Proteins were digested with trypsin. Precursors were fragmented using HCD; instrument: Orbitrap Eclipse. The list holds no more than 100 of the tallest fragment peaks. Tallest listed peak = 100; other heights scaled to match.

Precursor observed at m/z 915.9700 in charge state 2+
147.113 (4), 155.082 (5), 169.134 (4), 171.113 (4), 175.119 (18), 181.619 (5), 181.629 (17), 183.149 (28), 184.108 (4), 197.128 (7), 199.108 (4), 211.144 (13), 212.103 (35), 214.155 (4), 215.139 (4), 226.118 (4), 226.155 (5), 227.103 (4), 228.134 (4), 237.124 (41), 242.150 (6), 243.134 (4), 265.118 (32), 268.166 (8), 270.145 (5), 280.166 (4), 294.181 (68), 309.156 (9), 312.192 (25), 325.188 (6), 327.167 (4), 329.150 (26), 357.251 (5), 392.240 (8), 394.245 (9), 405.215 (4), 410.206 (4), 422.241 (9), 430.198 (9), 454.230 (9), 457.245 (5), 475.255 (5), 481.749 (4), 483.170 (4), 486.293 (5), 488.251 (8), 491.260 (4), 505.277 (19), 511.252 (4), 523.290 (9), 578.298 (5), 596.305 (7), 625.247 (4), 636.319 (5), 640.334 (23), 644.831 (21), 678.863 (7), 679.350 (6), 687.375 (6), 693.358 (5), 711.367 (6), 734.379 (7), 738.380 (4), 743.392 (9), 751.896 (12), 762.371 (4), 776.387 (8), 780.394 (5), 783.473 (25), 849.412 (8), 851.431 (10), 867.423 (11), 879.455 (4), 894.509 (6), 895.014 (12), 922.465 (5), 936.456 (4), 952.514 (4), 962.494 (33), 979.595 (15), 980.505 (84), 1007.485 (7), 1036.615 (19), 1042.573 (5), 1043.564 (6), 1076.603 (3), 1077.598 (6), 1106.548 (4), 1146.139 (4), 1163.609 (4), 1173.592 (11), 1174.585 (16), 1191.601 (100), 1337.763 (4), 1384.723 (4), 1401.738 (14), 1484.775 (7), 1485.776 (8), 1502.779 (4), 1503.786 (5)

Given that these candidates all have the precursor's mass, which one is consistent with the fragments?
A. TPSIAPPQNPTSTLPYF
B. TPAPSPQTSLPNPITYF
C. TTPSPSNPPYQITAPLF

Candidate B. Matched b and y ions: 5 for A, 13 for B and 1 for C.

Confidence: almost certain, 99%
Matched peaks: 329.150 y2, 430.198 y3, 640.334 y5, 851.431 y7, 199.108 b2, 270.145 b3, 454.230 b5, 780.394 b8, 867.423 b9, 980.505 b10, 1191.601 b12, 1401.738 b14, 1502.779 b15, 762.371 b8-18, 849.412 b9-18, 962.494 b10-18, 1173.592 b12-18, 1174.585 b12-17, 1384.723 b14-17, 1484.775 b15-18, 171.113 a2, 242.150 a3, 952.514 a10, 1163.609 a12, 294.181 PIT-18 internal, 309.156 PNP internal, 312.192 PIT internal, 325.188 LPN internal, 327.167 PQT internal, 410.206 PSPQ internal, 422.241 LPNP internal, 475.255 PITY internal, 511.252 PSPQT internal, 523.290 PNPIT internal, 578.298 PAPSPQ internal, 1485.776 b15-18+i, 1503.786 b15+i